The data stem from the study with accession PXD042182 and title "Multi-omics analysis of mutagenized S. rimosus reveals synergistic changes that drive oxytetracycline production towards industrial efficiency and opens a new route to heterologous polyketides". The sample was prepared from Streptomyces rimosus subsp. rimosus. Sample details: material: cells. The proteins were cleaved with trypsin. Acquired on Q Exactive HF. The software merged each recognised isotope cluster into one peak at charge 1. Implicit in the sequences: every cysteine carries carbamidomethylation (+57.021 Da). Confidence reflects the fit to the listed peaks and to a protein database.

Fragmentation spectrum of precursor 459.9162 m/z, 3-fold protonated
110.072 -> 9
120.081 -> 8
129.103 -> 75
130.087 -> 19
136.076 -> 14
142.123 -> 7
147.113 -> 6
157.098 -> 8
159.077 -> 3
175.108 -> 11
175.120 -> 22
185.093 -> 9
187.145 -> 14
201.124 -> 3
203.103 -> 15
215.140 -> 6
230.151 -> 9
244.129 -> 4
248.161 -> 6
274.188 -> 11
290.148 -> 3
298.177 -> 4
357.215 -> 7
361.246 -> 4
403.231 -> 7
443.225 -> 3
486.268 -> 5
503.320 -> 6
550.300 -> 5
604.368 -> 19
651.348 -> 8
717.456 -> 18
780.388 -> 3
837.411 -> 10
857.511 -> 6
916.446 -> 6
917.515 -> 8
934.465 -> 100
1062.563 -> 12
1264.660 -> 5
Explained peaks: y1 +R 175.120, y2 +D 290.148, y3 +I 403.231, y4 +F 550.300, y5 +T 651.348, y6 +E 780.388, y7 +G 837.411, y8 +P 934.465, y9 +K 1062.563, y11 +TT 1264.660, b2 +IT 215.140, b3-H2O 298.177, a2 187.145, TT-CO internal 175.108, TT-H2O internal 185.093, TT internal 203.103, TK internal 230.151, imm F 120.081
Sequences that fit:
1. ITTKPGETFIDR (confidence 0.99)
Precursor mass error: -2.3 ppm | Share of listed intensity explained: 50% | Backbone bonds with an ion: 11 of 11 | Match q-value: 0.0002 | Protein: Potassium-transporting ATPase ATP-binding subunit (kdpB1, A0ABY3YXL4) | Protein positions: 203-214 | Measured neutral mass: 1376.727 Da | Residues the ladder does not order: none